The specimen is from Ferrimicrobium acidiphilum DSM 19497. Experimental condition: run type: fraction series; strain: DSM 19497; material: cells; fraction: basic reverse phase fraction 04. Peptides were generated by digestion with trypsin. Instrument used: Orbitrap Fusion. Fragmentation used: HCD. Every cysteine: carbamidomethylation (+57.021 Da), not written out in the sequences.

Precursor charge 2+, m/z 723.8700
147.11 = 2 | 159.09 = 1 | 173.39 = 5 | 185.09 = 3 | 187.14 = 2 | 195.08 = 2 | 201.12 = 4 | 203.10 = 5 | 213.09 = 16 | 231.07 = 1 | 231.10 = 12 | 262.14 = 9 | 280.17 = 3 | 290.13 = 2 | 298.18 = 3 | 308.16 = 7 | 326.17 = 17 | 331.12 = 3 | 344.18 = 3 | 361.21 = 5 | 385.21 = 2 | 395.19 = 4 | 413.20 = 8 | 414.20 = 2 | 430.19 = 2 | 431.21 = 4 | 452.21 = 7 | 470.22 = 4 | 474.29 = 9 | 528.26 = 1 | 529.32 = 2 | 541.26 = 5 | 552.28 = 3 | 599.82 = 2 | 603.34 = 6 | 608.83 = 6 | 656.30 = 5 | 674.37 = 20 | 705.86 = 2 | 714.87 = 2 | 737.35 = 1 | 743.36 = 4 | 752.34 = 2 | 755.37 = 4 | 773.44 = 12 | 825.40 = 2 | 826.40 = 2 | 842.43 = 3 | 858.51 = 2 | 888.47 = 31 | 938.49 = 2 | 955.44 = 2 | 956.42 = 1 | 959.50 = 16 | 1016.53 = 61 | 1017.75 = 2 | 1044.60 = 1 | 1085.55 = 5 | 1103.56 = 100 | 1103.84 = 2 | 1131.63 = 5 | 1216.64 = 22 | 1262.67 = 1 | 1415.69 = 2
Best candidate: ETISGADVAELVDK
Probability correct: 99%
Alternatives: n/a
Modifications: none
Elemental formula: C61H103N15O25
Calculated mass: 1445.7250 Da
Precursor mass error: +0.3 ppm
Explained intensity: 82%
Cleavages seen: 12 of 13
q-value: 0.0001
Protein: ATP-dependent zinc metalloprotease FtsH (ftsH1, A0A0D8FZ00)
Position in protein: 623-636
Precursor neutral mass: 1445.725 Da
Residues the ladder does not order: E1-T2
What each peak is: y1 (147.11), internal-IS (201.12), a2 (203.10), b2-H2O (213.09), b2 (231.10), y2 (262.14), b3-H2O (326.17), internal-SGAD (331.12), b3 (344.18), y3 (361.21), b4-H2O (413.20), b4 (431.21), b5-H2O (470.22), y4 (474.29), b6-H2O (541.26), y11(2+) (552.28), y12-H2O(2+) (599.82), y5 (603.34), y12(2+) (608.83), y6 (674.37), parent-H2O(2+) (714.87), y7 (773.44), b9-H2O (826.40), y8 (888.47), b10-H2O (955.44), y9 (959.50), y10 (1016.53), y11-H2O (1085.55), y11 (1103.56), y12 (1216.64)